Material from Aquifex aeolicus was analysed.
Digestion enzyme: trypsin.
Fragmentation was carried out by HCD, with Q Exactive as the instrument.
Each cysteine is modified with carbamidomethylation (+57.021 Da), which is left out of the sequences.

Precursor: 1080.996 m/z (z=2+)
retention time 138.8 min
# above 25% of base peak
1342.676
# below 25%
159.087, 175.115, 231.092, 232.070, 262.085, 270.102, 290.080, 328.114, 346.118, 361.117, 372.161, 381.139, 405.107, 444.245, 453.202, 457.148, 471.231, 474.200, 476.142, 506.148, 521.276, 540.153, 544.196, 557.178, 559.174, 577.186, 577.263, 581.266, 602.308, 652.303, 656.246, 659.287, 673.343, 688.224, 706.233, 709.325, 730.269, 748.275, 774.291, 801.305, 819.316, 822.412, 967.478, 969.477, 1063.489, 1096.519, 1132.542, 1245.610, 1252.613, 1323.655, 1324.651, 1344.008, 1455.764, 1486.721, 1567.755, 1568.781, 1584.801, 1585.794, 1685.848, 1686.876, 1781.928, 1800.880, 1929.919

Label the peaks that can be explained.
y5 at 581.266, y6 +A at 652.303, y7 +G at 709.325, y8 +I at 822.412, y9 +F at 969.477, y10 +Y at 1132.542, y12 +PL at 1342.676, y13 +L at 1455.764, y14 +E at 1584.801, y15 +T at 1685.848, y16 +D at 1800.880, y17 +E at 1929.919, b3 +ACE at 361.117, b4 +D at 476.142, b5 +T at 577.186, b6 +E at 706.233, b7 +L at 819.316, b5-18 at 559.174, b6-18 at 688.224, b7-18 at 801.305, int. CE-28 at 262.085, int. CE at 290.080, int. CED at 405.107, int. PLYF at 521.276, y14+i at 1585.794

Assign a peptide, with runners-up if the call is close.
1. ACEDTELPLYFIGAGAYDR, probability 99%

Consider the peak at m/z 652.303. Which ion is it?
The annotation at m/z 652.303 is y6, which stands for the last 6 residues (AGAYDR), charge 1+.

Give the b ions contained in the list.
b3, b4, b5, b6 and b7.

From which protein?
Probable glycine dehydrogenase (decarboxylating) subunit 1 (gcvPA, O67193), residues 57 to 75.